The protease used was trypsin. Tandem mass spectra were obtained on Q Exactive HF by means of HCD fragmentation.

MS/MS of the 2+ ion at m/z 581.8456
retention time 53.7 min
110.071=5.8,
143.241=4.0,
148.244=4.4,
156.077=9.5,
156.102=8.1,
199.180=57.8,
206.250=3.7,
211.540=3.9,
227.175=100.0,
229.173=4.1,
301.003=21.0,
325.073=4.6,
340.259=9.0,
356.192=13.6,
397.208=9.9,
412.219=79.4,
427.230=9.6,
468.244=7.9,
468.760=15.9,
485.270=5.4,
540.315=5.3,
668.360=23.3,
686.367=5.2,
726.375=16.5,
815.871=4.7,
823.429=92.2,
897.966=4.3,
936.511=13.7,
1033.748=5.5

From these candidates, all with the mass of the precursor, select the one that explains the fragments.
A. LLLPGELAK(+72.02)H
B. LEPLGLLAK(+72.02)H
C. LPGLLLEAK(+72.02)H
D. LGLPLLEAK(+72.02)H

Which one? A, LLLPGELAK(+72.02)H.

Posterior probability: 0.90
Labelled peaks:
  156.077 y1
  356.192 y2
  427.230 y3
  540.315 y4
  726.375 y6
  823.429 y7
  412.219 y7^2
  936.511 y8
  468.760 y8^2
  227.175 b2
  340.259 b3
  199.180 a2
  397.208 LPGE internal
  468.244 PGELA internal
  668.360 PGELAK(+72.02) internal
  110.071 imm. H